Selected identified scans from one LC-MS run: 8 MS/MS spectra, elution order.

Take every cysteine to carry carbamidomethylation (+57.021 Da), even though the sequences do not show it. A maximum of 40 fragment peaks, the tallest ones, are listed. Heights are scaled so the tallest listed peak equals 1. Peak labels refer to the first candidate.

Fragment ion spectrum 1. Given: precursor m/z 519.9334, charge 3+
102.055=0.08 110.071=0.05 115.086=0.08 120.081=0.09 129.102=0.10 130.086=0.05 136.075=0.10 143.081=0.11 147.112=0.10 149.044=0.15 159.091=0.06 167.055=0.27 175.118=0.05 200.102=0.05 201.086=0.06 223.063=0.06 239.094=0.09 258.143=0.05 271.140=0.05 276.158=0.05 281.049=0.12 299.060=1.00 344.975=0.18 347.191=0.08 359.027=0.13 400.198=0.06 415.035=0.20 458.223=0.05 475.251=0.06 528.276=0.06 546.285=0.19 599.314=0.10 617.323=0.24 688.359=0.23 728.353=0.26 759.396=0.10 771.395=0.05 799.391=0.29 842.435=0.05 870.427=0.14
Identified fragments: 147.112 = y1, 347.191 = y3, 475.251 = y4, 546.285 = y5, 617.323 = y6, 688.359 = y7, 759.396 = y8, 528.276 = b4, 599.314 = b5, 728.353 = b6, 799.391 = b7, 400.198 = b7^2, 870.427 = b8, 129.102 = y1-H2O, 130.086 = y1-NH3, 258.143 = y2-H2O, 458.223 = y4-NH3, 102.055 = a1, 771.395 = a7, 842.435 = a8, 115.086 = int. AA-CO, 143.081 = int. AA, 200.102 = int. AQ, 201.086 = int. EA, 271.140 = int. AAQ
Possible sequences:
1) ERLEAEAAAAAQAEK: 99%
Share of listed intensity explained: 51%
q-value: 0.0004

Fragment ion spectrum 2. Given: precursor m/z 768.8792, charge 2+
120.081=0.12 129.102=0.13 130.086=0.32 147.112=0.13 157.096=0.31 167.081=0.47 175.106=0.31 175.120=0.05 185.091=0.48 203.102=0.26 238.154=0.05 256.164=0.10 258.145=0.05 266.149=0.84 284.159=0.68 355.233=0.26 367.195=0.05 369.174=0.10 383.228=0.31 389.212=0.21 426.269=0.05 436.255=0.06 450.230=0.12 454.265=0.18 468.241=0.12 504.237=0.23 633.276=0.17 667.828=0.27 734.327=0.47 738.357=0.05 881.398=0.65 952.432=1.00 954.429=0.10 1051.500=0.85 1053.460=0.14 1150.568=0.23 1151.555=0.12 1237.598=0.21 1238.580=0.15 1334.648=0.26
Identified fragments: 147.112 = y1, 389.212 = y3, 504.237 = y4, 633.276 = y5, 734.327 = y6, 881.398 = y7, 952.432 = y8, 1051.500 = y9, 1150.568 = y10, 1237.598 = y11, 1334.648 = y12, 667.828 = y12^2, 203.102 = b2, 129.102 = y1-H2O, 130.086 = y1-NH3, 258.145 = y2-NH3, 185.091 = b2-H2O, 369.174 = b4-H2O, 468.241 = b5-H2O, 175.106 = a2, 266.149 = int. PSV-H2O, 284.159 = int. PSV, 383.228 = int. PSVV, 454.265 = int. PSVVA, 120.081 = imm(F)
Possible sequences:
1) TTPSVVAFTEDNQK: 99%
Share of listed intensity explained: 81%
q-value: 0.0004

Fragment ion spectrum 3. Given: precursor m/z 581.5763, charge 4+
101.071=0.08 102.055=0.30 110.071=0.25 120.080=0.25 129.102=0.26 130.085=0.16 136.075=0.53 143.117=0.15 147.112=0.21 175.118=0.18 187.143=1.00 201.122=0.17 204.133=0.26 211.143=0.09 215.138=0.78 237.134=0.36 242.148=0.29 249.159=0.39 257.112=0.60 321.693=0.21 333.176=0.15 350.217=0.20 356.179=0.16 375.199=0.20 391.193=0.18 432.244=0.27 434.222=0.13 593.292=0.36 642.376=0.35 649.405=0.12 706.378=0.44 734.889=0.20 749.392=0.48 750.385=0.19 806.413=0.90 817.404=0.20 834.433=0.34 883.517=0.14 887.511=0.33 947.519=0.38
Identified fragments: 147.112 = y1, 204.133 = y2, 333.176 = y3, 432.244 = y4, 642.376 = y6, 321.693 = y6^2, 237.134 = b2, 350.217 = b3, 649.405 = b6, 734.889 = b14^2, 129.102 = y1-H2O, 130.085 = y1-NH3, 102.055 = imm(E), 110.071 = imm(H)
Possible sequences:
1) VHLSLVANPSHLEAVNPLVEGK: 90%
Share of listed intensity explained: 27%
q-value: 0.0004

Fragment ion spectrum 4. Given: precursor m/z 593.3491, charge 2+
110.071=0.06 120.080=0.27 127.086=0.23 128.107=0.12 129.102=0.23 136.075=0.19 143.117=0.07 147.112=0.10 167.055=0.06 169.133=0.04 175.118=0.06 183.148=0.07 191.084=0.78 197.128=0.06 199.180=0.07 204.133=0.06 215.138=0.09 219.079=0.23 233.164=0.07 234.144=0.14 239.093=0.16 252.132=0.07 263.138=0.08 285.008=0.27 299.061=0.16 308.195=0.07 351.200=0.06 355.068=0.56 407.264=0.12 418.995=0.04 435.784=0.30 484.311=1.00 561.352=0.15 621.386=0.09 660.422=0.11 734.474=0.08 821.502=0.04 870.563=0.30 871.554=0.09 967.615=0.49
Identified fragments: 147.112 = y1, 234.144 = y2, 561.352 = y5, 660.422 = y6, 870.563 = y8, 435.784 = y8^2, 967.615 = y9, 484.311 = y9^2, 219.079 = b2, 129.102 = y1-H2O, 252.132 = b3-CH4SO, 191.084 = a2, 197.128 = int. TL-H2O, 215.138 = int. TL, 308.195 = int. PPL, 407.264 = int. PPLV
Possible sequences:
1) M(ox)APPLVTLLSK: 99%
Share of listed intensity explained: 59%
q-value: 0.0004

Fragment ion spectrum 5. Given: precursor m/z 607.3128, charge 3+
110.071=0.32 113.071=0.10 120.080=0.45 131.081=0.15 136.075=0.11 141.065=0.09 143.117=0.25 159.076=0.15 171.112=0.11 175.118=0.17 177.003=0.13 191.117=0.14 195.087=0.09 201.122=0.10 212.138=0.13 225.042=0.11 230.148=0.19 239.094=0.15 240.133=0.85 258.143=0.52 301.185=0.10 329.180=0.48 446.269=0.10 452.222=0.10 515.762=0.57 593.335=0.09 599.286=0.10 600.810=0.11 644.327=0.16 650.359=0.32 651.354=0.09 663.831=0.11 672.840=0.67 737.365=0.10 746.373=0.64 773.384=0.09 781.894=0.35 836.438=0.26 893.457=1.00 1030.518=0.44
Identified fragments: 175.118 = y1, 446.269 = y4, 593.335 = y5, 650.359 = y6, 836.438 = y7, 893.457 = y8, 1030.518 = y9, 515.762 = y9^2, 600.810 = y11^2, 644.327 = y12^2, 672.840 = y13^2, 746.373 = y14^2, 781.894 = y15^2, 159.076 = b2, 258.143 = b3, 329.180 = b4, 663.831 = y13-H2O^2, 737.365 = y14-H2O^2, 773.384 = y15-NH3^2, 141.065 = b2-H2O, 240.133 = b3-H2O, 131.081 = a2, 230.148 = a3, 301.185 = a4, 143.117 = int. VA-CO, 171.112 = int. VA, 195.087 = int. HG, 201.122 = int. TV, 110.071 = imm(H), 120.080 = imm(F)
Possible sequences:
1) GTVAFGSGLHGWGFTLGR: 99%
Share of listed intensity explained: 89%
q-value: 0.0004

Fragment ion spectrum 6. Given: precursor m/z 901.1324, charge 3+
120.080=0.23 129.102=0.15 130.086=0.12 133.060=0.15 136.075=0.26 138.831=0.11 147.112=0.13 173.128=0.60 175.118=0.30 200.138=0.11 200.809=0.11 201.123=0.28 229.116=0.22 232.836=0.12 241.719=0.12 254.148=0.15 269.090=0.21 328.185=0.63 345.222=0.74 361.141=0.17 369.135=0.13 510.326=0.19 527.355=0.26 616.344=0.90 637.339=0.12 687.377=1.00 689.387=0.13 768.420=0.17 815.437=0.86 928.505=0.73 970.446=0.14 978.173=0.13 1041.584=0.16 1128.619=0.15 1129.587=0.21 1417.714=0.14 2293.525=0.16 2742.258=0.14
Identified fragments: 175.118 = y1, 345.222 = y3, 616.344 = y6, 687.377 = y7, 815.437 = y8, 928.505 = y9, 1041.584 = y10, 1128.619 = y11, 1417.714 = y13, 229.116 = b2, 328.185 = b3, 768.420 = b8, 201.123 = a2
Possible sequences:
1) IDVIGGNVVTTSQCESLIQAGVDGLR: 90%
Share of listed intensity explained: 59%
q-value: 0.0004

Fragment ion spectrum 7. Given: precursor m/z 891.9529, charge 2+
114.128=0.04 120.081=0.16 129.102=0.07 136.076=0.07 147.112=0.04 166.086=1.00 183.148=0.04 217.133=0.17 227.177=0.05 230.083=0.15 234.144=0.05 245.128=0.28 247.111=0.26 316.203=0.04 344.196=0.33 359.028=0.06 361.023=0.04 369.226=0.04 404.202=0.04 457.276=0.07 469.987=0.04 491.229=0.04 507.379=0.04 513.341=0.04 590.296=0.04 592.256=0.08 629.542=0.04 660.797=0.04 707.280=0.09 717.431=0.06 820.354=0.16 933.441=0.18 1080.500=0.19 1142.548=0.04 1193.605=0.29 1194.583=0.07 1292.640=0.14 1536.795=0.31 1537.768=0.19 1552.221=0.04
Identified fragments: 147.112 = y1, 234.144 = y2, 592.256 = y5, 707.280 = y6, 820.354 = y7, 933.441 = y8, 1080.500 = y9, 1193.605 = y10, 1536.795 = y13, 247.111 = b2, 491.229 = b4, 590.296 = b5, 129.102 = y1-H2O, 344.196 = int. PFV, 457.276 = int. PFVL, 717.431 = int. PFVLFL, 120.081 = imm(F)
Possible sequences:
1) VM(ox)PFVLFLIDENDSK: 99%
Share of listed intensity explained: 47%
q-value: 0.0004

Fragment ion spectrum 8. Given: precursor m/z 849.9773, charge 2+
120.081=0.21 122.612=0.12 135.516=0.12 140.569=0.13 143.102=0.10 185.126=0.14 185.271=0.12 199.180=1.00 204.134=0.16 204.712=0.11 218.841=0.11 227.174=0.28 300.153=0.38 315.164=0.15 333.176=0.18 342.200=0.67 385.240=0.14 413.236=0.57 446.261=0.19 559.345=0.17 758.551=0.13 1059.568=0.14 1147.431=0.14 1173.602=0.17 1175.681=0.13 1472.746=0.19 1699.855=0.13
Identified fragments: 204.134 = y2, 333.176 = y3, 446.261 = y4, 559.345 = y5, 1059.568 = y9, 1173.602 = y10, 1472.746 = y13, 227.174 = b2, 342.200 = b3, 413.236 = b4, 315.164 = y3-H2O, 199.180 = a2, 385.240 = a4, 185.126 = int. AI, 300.153 = int. IDA
Possible sequences:
1) LIDAINSWVQLIEGK: 99%
Share of listed intensity explained: 75%
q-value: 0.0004

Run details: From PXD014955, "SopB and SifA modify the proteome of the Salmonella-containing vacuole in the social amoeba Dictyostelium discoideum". The study covers Dictyostelium discoideum and Salmonella enterica subsp. enterica serovar Typhimurium str. 14028S. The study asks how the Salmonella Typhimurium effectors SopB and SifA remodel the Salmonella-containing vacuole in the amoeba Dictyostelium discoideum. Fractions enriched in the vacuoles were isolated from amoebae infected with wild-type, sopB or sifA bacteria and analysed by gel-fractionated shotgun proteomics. Recorded for this sample: fraction: gel slice 3. The sample was digested using trypsin. Spectra from Q Exactive, fragmentation method HCD.